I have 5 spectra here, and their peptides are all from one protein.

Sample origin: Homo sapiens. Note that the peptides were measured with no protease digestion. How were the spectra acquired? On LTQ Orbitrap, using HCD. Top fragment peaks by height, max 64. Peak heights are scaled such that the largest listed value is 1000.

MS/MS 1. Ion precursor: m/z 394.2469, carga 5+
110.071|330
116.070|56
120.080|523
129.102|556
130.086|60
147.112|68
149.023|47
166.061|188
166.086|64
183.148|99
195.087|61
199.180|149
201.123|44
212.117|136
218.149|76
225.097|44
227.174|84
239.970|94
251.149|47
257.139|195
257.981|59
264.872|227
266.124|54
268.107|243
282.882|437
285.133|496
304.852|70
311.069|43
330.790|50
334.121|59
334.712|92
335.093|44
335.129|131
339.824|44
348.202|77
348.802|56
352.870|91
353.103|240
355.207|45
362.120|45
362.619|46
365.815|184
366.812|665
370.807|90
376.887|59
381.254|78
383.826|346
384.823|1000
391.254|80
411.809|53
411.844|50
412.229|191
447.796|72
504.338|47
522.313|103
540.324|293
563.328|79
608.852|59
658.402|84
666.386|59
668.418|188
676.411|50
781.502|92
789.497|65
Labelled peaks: 147.112: y1; 218.149: y2; 355.207: y3; 412.229: y4; 540.324: y5; 668.418: y6; 334.712: y6 2+; 781.502: y7; 391.254: y7 2+; 447.796: y8 2+; 504.338: y9 2+; 285.133: b2; 129.102: y1-H2O; 130.086: y1-NH3; 201.123: y2-NH3; 257.139: a2; 266.124: internal-GHA; 348.202: internal-HPL; 563.328: internal-PLHSK; 676.411: internal-PLHSKI; 110.071: imm(H); 120.080: imm(F)
Best candidate: FHPLHSKIIIIKKGHAK, probability 0.99

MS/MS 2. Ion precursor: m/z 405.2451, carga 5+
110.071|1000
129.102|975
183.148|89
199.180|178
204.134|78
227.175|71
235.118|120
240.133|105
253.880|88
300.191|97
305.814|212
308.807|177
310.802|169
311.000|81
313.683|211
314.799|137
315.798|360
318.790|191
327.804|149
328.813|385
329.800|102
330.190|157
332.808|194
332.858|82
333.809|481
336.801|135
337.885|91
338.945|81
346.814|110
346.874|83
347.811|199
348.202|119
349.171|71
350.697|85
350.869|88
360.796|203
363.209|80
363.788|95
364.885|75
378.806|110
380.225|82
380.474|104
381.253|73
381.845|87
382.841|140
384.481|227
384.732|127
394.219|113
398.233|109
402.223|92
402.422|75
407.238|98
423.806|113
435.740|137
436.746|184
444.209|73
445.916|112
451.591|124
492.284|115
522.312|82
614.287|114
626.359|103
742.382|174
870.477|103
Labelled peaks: 349.171: y3; 614.287: y6; 742.382: y7; 870.477: y8; 435.740: y8 2+; 492.284: y9 2+; 235.118: b2; 348.202: b3; 350.697: b6 2+; 407.238: b7 2+; 330.190: b3-H2O; 398.233: b7-H2O 2+; 394.219: internal-KGHA; 110.071: imm(H)
Best candidate: HPLHSKIIIIKKGHAKDS, probability 0.99

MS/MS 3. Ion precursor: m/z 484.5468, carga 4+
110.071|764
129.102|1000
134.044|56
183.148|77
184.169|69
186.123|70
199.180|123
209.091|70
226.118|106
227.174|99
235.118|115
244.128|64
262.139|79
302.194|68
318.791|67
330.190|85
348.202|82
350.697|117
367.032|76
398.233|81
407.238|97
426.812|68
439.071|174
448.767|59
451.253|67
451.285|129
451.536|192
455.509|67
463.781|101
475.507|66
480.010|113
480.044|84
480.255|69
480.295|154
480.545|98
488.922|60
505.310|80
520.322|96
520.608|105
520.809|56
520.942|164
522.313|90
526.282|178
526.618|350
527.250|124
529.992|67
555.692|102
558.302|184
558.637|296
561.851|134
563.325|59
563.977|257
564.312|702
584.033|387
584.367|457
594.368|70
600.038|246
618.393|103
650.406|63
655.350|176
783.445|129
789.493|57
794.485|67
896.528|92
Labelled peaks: 134.044: y1; 262.139: y2; 527.250: y5; 655.350: y6; 783.445: y7; 896.528: y8; 448.767: y8 2+; 505.310: y9 2+; 561.851: y10 2+; 618.393: y11 2+; 794.485: y14 2+; 529.992: y14 3+; 600.038: y16 3+; 235.118: b2; 348.202: b3; 350.697: b6 2+; 407.238: b7 2+; 463.781: b8 2+; 520.322: b9 2+; 244.128: y2-H2O; 330.190: b3-H2O; 398.233: b7-H2O 2+; 480.044: parent-H2O 4+; 563.325: internal-PLHSK; 110.071: imm(H); 480.295: parent-H2O 4+ M+1; 480.545: parent-H2O 4+ M+2
Best candidate: HPLHSKIIIIKKGHAKD, probability 0.99

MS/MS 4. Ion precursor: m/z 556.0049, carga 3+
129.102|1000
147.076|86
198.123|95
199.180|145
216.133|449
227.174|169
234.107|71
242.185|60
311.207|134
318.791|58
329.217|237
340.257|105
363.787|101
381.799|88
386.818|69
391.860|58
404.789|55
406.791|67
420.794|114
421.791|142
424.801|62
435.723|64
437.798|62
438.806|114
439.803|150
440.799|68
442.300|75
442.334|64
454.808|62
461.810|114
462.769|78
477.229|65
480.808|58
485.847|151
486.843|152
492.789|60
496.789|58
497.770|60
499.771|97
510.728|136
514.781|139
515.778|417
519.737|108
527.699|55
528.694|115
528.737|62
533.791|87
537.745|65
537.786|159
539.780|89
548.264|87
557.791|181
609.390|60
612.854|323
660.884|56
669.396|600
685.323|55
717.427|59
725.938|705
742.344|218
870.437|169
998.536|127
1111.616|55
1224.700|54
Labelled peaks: 147.076: y1; 234.107: y2; 477.229: y4; 548.264: y5; 685.323: y6; 742.344: y7; 870.437: y8; 435.723: y8 2+; 998.536: y9; 499.771: y9 2+; 1111.616: y10; 1224.700: y11; 612.854: y11 2+; 669.396: y12 2+; 725.938: y13 2+; 216.133: b2; 329.217: b3; 442.300: b4; 660.884: y12-NH3 2+; 717.427: y13-NH3 2+; 198.123: b2-H2O; 311.207: b3-H2O; 199.180: internal-II-CO; 227.174: internal-II; 242.185: internal-KI; 340.257: internal-III
Best candidate: SKIIIIKKGHAKDSQ, probability 0.99

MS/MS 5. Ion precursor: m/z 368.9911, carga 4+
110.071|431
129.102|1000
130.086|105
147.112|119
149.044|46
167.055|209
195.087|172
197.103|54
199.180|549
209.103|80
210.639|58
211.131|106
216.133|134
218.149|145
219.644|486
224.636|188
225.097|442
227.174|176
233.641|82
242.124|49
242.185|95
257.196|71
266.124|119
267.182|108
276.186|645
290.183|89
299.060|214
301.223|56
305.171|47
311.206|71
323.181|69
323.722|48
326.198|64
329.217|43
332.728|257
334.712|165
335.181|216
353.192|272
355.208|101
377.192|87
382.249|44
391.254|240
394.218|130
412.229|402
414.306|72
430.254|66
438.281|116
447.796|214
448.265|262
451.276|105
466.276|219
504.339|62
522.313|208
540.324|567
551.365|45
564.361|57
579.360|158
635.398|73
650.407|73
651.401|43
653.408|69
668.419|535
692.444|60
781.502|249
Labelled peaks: 147.112: y1; 218.149: y2; 355.208: y3; 412.229: y4; 540.324: y5; 668.419: y6; 334.712: y6 2+; 781.502: y7; 391.254: y7 2+; 447.796: y8 2+; 504.339: y9 2+; 225.097: b2; 353.192: b3; 466.276: b4; 233.641: b4 2+; 579.360: b5; 290.183: b5 2+; 692.444: b6; 129.102: y1-H2O; 130.086: y1-NH3; 394.218: y4-H2O; 326.198: y6-NH3 2+; 335.181: b3-H2O; 448.265: b4-H2O; 224.636: b4-H2O 2+; 197.103: a2; 438.281: a4; 551.365: a5; 195.087: internal-GH; 199.180: internal-II-CO; 209.103: internal-HA; 216.133: internal-SK; 227.174: internal-II; 242.185: internal-KI; 257.196: internal-KK; 266.124: internal-GHA; 311.206: internal-SKI-H2O; 323.181: internal-KGH; 329.217: internal-SKI; 451.276: internal-KKGH; 110.071: imm(H)
Best candidate: HSKIIIIKKGHAK, probability 0.99

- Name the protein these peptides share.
  Insulin-like growth factor-binding protein 3 (IGFBP3, P17936).

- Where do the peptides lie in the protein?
  FHPLHSKIIIIKKGHAK (165-181), HPLHSKIIIIKKGHAKD (166-182), HPLHSKIIIIKKGHAKDS (166-183), HSKIIIIKKGHAK (169-181), SKIIIIKKGHAKDSQ (170-184).

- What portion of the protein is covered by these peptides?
  Coverage = 20/291 residues = 7%.